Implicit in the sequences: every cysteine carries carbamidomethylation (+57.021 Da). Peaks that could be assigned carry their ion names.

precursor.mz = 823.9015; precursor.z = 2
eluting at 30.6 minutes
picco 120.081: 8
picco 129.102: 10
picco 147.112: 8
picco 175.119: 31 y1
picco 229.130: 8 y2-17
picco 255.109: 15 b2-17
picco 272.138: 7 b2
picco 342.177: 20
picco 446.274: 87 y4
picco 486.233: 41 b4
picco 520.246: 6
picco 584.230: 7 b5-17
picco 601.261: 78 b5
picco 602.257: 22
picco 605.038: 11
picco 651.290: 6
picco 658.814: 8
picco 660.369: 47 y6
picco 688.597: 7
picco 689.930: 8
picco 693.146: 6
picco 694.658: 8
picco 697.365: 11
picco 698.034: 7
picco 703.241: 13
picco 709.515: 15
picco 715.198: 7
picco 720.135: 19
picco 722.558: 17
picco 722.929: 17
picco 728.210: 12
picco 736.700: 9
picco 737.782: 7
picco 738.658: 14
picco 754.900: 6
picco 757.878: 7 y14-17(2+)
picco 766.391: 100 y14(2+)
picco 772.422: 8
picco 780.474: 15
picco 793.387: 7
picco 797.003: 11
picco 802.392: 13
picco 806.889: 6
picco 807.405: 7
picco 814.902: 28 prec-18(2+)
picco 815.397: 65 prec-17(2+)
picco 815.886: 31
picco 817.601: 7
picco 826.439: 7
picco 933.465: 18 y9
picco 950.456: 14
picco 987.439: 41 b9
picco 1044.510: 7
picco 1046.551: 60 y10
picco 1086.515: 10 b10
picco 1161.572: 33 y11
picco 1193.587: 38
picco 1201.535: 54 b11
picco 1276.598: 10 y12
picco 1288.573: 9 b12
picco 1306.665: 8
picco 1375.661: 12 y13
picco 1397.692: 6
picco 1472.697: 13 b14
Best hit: DRVDDLGTDVDSIAR
Conf.: 0.99
Molecular formula: C66H111N21O28; Bonds covered: 11 of 14; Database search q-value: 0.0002; Measured neutral mass: 1645.788 Da

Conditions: Protein digestion was performed with trypsin. Measured on LTQ Orbitrap Elite (HCD).